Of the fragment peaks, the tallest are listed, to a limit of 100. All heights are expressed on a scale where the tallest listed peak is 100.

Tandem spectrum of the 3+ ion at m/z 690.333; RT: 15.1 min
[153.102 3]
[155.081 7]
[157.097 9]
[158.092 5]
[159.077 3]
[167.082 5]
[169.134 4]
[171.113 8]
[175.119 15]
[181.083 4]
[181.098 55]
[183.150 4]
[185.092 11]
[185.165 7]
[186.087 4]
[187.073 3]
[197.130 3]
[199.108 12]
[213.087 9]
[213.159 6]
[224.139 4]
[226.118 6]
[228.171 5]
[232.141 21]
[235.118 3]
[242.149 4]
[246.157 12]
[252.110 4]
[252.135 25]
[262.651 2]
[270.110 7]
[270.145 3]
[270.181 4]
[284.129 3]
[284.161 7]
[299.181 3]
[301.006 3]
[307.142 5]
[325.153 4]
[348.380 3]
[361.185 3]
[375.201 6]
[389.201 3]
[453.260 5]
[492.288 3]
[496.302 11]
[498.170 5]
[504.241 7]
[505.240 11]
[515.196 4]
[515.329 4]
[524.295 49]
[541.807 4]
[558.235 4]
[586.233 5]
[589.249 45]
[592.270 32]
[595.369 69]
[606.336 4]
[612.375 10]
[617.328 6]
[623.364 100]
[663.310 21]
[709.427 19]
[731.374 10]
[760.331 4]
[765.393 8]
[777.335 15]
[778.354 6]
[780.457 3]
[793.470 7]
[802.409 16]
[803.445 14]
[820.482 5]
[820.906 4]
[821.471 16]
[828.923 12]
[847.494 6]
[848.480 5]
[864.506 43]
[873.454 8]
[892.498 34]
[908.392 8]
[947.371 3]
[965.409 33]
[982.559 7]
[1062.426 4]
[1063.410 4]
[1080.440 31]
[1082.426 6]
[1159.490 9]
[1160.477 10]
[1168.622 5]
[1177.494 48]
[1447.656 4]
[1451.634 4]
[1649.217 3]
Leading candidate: RAAPGAVPTAPDGMNASGSEGR (very high, 99%)
Modified residues: none
Calculated monoisotopic mass: 2067.9756 Da
Explained intensity: 73%
Cleavages seen: 15 of 21
Species: Nitrospira moscoviensis
Precursor neutral mass: 2067.977 Da
Annotated peaks:
155.08 → internal PG
158.09 → y(1)-NH3+
159.08 → internal AS
169.13 → internal VP-CO
171.11 → internal AV
175.12 → y(1)+
181.10 → y(3)++
185.09 → internal PD-CO
186.09 → internal NA
187.07 → internal EG
197.13 → internal VP
199.11 → internal PT
213.09 → internal PD
226.12 → internal APG
232.14 → y(2)+
252.14 → internal PTA-H2O
262.65 → b(6)++
270.11 → internal PDG
270.15 → internal PTA
299.18 → b(3)+
361.19 → y(3)+
453.26 → b(5)+
496.30 → a(6)+
505.24 → y(5)+
515.20 → internal PDGMN
524.30 → b(6)+
586.23 → internal PDGMNA
589.25 → y(12)++
592.27 → y(6)+
595.37 → a(7)+
606.34 → b(7)-NH3+
623.36 → b(7)+
663.31 → y(7)+
760.33 → y(8)-NH3+
793.47 → a(9)+
803.45 → b(9)-H2O+
821.47 → b(9)+
864.51 → a(10)+
892.50 → b(10)+
908.39 → y(9)+
965.41 → y(10)+
1062.43 → y(11)-H2O+
1063.41 → y(11)-NH3+
1080.44 → y(11)+
1159.49 → y(12)-H2O+
1160.48 → y(12)-NH3+
1177.49 → y(12)+

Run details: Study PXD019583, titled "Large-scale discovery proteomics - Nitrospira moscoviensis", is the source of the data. The sample analysed here came from Nitrospira moscoviensis. Conditions of this sample: strain: M-1; genome: NZ_CP011801.1; material: cells; medium: NOB mineral salts medium with nitrite; setting: membrane bioreactor, steady state; extract: membrane protein fraction (DDM solubilised). Proteolysis: trypsin. The peptides were measured on Q Exactive.